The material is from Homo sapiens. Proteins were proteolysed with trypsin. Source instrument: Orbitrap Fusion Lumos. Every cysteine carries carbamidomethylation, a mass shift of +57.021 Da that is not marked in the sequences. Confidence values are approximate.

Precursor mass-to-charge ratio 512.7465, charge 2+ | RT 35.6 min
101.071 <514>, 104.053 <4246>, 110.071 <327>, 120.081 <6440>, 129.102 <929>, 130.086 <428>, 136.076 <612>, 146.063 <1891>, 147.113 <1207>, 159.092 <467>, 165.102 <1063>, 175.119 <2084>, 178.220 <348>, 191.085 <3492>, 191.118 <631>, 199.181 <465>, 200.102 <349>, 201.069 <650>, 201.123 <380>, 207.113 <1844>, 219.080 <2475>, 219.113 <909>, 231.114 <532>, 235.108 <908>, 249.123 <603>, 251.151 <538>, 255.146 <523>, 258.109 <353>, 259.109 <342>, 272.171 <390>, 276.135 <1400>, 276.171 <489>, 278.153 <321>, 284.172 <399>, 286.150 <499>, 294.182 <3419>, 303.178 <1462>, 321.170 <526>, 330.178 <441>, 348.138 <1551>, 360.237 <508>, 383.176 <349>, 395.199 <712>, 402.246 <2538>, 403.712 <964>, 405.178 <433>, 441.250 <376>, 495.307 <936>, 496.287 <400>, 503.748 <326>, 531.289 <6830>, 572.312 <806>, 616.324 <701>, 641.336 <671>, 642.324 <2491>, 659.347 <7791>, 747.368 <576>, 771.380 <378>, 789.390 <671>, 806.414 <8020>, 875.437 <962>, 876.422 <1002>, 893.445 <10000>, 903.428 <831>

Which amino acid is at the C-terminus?
Arginine, i.e. R.

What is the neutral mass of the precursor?
1023.478 Da, calculated as (m/z − 1.00728) × 2.

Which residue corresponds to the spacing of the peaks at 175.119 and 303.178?
Taking the difference yields 128.059, in agreement with glutamine (Q), residue mass 128.059.

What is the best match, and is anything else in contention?
1) MSFQEVQR, probability 99%

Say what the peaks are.
101.071 Imm-Q, 104.053 Imm-M, 120.081 Imm-F, 175.119 y1, 191.085 a2, 201.069 b2-H2O, 207.113 int. SF-CO, 219.080 b2, 235.108 int. SF, 258.109 int. QE, 276.135 int. FQ, 286.150 y2-NH3, 303.178 y2, 321.170 y5-H2O(2+), 330.178 y5(2+), 348.138 b3-H2O, 395.199 y6-NH3(2+), 402.246 y3, 403.712 y6(2+), 405.178 int. FQE, 503.748 parent-H2O(2+), 531.289 y4, 641.336 y5-H2O, 642.324 y5-NH3, 659.347 y5, 789.390 y6-NH3, 806.414 y6, 875.437 y7-H2O, 876.422 y7-NH3, 893.445 y7

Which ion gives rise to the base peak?
It is y7 at m/z 893.445: the last 7 residues (SFQEVQR), charge 1+.

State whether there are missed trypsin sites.
Zero.

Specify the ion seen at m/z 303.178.
It is y2 at m/z 303.178: the last 2 residues (QR), charge 1+.